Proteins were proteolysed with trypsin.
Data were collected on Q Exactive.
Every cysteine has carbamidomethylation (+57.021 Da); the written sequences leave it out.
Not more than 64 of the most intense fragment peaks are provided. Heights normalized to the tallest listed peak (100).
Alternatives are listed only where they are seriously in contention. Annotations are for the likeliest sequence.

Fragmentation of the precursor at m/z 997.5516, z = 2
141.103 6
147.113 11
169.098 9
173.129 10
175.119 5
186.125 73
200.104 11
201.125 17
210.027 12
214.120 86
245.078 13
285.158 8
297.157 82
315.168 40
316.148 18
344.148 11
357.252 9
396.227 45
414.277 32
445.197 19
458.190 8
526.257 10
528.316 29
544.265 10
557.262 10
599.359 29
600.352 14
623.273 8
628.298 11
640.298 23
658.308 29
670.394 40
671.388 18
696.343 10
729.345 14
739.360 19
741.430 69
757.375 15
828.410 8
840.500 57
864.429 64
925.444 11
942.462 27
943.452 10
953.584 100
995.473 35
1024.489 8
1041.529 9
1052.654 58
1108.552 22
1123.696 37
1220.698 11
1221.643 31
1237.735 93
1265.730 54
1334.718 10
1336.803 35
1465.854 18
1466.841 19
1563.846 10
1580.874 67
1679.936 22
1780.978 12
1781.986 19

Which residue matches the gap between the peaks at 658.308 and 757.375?
The gap amounts to 99.067; the matching residue is valine (V) at residue mass 99.068.

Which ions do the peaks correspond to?
147.113 y1 +K, 357.252 y3 +PL, 414.277 y4 +G, 528.316 y5 +N, 599.359 y6 +A, 670.394 y7 +A, 741.430 y8 +A, 840.500 y9 +V, 953.584 y10 +L, 1052.654 y11 +V, 1123.696 y12 +A, 1237.735 y13 +N, 1336.803 y14 +V, 1465.854 y15 +E, 1580.874 y16 +D, 1679.936 y17 +V, 1780.978 y18 +T, 214.120 b2 +NV, 315.168 b3 +T, 658.308 b6 +VDE, 757.375 b7 +V, 942.462 b9 +NA, 1041.529 b10 +V, 1220.698 y13-NH3, 1563.846 y16-NH3, 297.157 b3-H2O, 396.227 b4-H2O, 640.298 b6-H2O, 739.360 b7-H2O, 186.125 a2, 173.129 int(VT-CO), 201.125 int(VT), 245.078 int(DE), 285.158 int(VNA), 344.148 int(VDE), 445.197 int(TVDE), 458.190 int(DEVN), 1781.986 y18 M+1

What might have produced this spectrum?
NVTVDEVNAVLVAAANGPLK
Probability correct: 0.99

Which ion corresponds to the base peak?
What appears at m/z 953.584 is y10, namely the last 10 residues (LVAAANGPLK), charge 1+.

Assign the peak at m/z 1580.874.
m/z 1580.874 corresponds to y16, i.e. the last 16 residues (DEVNAVLVAAANGPLK), charge 1+.

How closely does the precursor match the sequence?
With a calculated m/z of 997.5495, the error comes to +2.1 ppm.

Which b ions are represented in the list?
b2, b3, b6, b7, b9 and b10.